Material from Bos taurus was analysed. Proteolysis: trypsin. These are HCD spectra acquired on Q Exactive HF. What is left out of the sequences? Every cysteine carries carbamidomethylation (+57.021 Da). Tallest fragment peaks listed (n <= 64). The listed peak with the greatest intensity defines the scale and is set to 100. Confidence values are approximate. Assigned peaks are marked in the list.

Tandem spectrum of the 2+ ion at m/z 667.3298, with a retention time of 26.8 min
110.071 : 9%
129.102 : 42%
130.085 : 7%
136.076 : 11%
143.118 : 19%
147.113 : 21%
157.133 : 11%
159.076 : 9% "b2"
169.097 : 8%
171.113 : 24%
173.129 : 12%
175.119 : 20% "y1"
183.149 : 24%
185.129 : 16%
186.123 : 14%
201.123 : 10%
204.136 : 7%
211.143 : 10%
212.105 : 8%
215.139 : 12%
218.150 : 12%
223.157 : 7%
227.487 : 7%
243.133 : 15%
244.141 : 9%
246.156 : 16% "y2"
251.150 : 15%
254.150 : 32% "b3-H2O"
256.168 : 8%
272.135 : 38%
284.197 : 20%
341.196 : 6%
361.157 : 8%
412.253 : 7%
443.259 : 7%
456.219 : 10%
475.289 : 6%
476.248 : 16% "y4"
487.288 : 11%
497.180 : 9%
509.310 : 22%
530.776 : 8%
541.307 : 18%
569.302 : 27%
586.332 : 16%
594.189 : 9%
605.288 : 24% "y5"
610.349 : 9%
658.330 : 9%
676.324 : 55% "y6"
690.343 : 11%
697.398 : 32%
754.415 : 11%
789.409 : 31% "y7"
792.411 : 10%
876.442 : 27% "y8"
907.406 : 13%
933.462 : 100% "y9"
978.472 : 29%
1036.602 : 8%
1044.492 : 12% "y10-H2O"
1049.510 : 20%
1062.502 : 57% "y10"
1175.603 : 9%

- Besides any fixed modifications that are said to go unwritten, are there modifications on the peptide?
  No, none to report.

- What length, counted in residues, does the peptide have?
  Peptide length = 13 residues.

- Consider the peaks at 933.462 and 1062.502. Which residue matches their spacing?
  The gap amounts to 129.040; the matching residue is glutamate (E) at residue mass 129.043.

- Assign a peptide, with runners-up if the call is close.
  ASLEGSLAETEAR
Match probability: 0.99

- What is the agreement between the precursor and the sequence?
  The m/z calculates to 667.3333, so the error is -5.3 ppm.

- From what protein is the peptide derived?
  IF rod domain-containing protein (KRT42, A0A3Q1LSG0), residues 333 to 345.

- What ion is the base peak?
  m/z 933.462 is labelled y9, which refers to the last 9 residues (GSLAETEAR), charge 1+.